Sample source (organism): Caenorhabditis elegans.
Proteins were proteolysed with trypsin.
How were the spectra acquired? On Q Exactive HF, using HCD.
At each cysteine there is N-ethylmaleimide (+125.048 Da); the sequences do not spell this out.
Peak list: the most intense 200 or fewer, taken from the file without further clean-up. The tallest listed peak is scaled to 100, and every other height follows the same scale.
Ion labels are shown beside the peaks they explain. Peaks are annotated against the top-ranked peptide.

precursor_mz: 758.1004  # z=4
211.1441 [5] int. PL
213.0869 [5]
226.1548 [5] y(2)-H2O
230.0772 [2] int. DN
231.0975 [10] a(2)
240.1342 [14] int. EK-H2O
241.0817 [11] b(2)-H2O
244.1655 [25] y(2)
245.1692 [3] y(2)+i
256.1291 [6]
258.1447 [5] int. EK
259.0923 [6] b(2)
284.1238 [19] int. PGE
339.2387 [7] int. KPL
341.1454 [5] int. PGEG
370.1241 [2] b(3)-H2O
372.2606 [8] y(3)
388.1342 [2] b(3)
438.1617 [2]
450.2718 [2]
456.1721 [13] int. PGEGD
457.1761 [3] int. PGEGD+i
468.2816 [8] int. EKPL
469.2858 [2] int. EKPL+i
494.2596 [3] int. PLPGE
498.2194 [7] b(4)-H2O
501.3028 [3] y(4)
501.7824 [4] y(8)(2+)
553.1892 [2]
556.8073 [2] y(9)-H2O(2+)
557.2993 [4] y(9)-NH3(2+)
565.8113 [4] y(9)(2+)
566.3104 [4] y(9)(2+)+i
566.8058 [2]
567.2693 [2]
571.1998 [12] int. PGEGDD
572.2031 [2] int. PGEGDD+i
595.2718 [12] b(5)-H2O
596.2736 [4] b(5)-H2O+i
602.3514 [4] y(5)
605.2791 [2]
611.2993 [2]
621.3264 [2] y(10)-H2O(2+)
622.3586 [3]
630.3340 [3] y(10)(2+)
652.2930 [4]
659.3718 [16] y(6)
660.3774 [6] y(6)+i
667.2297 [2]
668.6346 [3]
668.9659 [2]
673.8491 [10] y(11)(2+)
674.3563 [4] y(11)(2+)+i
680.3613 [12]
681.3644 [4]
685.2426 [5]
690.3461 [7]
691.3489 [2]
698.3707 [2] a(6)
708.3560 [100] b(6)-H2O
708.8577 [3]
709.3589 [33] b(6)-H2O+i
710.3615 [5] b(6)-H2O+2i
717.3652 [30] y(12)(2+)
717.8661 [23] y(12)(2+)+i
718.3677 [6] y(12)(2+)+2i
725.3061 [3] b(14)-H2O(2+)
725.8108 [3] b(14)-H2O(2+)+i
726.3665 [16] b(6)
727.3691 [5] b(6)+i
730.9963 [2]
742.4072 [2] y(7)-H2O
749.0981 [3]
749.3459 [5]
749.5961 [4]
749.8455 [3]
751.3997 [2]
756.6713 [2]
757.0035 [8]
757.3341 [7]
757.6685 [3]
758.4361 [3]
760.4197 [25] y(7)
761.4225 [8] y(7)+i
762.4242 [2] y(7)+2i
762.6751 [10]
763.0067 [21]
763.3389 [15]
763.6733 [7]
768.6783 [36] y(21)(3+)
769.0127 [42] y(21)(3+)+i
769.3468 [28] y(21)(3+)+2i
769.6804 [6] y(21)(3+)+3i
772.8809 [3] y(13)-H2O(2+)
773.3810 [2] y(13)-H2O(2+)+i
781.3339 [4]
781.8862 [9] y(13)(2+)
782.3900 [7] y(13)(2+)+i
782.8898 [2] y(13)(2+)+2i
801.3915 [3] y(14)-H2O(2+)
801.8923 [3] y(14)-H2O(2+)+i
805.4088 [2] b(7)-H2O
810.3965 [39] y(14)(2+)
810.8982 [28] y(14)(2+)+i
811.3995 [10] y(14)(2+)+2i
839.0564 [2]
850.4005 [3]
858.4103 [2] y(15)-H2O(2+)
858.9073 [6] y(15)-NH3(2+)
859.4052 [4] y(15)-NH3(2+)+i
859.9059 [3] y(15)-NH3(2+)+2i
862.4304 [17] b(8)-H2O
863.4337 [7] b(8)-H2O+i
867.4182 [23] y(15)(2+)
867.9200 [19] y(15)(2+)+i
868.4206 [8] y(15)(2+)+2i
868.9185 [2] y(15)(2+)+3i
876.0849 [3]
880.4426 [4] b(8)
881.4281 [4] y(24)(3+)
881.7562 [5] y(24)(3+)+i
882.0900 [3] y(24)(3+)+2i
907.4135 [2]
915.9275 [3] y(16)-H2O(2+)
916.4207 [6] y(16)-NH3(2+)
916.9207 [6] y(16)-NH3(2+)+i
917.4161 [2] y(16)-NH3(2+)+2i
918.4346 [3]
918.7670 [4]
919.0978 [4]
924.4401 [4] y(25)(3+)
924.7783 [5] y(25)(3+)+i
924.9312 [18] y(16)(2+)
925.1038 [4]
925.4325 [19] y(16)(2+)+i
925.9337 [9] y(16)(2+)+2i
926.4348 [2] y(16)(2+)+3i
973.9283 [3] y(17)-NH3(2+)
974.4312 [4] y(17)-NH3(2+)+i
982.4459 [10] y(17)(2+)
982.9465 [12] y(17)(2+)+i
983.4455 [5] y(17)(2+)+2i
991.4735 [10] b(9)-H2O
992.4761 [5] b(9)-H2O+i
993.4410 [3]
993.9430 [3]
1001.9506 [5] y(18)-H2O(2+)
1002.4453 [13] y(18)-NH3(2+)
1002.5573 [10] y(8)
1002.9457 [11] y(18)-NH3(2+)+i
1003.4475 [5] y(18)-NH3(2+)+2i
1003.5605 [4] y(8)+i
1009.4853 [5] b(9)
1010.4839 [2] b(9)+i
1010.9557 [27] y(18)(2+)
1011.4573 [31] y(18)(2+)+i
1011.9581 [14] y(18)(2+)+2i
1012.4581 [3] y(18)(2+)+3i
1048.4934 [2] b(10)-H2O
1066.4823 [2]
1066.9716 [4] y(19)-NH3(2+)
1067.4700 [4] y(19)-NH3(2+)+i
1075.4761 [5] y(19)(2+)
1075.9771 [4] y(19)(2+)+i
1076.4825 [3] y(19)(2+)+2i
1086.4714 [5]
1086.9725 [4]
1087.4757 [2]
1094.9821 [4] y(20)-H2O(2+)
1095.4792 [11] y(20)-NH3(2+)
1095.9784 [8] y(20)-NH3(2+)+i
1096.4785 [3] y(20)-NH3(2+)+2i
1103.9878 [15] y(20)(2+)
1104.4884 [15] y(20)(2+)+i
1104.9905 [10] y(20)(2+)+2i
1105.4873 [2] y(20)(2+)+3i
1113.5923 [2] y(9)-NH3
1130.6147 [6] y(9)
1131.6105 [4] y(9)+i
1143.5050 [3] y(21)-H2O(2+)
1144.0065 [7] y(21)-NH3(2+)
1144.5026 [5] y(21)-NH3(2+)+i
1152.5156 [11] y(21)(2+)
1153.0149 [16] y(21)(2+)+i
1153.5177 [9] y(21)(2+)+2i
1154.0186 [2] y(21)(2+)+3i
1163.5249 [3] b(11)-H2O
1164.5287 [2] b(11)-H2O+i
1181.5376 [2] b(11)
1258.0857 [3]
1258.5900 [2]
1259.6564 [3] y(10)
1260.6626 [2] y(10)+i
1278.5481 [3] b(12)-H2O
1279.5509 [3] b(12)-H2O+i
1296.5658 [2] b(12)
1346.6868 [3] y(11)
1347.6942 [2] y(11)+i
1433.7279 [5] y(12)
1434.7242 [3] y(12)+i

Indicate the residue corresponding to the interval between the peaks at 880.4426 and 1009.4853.
Observed 129.0427, residue mass 129.0426, matched to glutamate (E).

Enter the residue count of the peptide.
27 residues in total.

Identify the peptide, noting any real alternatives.
#1 EEEKPLPGEGDDNGESSEQK[GG]TGTEKPK (99%)